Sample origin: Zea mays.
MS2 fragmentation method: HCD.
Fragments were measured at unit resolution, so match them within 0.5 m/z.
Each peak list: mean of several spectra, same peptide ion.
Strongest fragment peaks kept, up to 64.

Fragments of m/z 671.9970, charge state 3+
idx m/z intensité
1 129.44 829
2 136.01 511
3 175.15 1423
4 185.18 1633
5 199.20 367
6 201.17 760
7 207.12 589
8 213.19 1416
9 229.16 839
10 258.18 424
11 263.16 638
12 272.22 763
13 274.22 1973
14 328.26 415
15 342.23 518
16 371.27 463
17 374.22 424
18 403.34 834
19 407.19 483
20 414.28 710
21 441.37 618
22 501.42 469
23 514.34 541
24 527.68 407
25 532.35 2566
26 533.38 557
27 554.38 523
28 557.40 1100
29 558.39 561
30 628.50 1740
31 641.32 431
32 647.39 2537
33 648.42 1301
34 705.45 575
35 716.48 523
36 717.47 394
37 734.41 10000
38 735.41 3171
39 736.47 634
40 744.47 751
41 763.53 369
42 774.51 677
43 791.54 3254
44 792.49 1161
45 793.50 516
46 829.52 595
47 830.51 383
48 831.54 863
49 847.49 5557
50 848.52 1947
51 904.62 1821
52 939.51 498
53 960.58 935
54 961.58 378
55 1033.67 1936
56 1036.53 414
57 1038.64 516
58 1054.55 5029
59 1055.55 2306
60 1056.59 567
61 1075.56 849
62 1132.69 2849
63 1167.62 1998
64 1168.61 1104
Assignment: KEGVSFGSFDILSDEEVR - very strong, 99%
Mods: none
Molecular formula: C88H136N22O32
Monoisotopic mass: 2012.9691 Da
Intensity explained: 59%
Bond coverage: 13 of 17
Stretches of unproven order: K1-E2, G3-V4, F6-G7, S8-F9
Explained peaks: 734.41 y6; 847.49 y7; 1054.55 b10; 735.41 y6 isotope; 532.35 y4; 647.39 y5; 1055.55 b10 isotope; 1167.62 b11; 274.22 y2; 848.52 y7 isotope; 175.15 y1; 1168.61 b11 isotope; 960.58 y8; 1075.56 y9; 403.34 y3; 414.28 b4; 774.51 b8-H2O; 829.52 y7-H2O; 705.45 b7; 533.38 y4 isotope; 514.34 y4-H2O; 716.48 y6-H2O; 939.51 b9; 501.42 b5; 258.18 b2; 1036.53 b10-H2O; 961.58 y8 isotope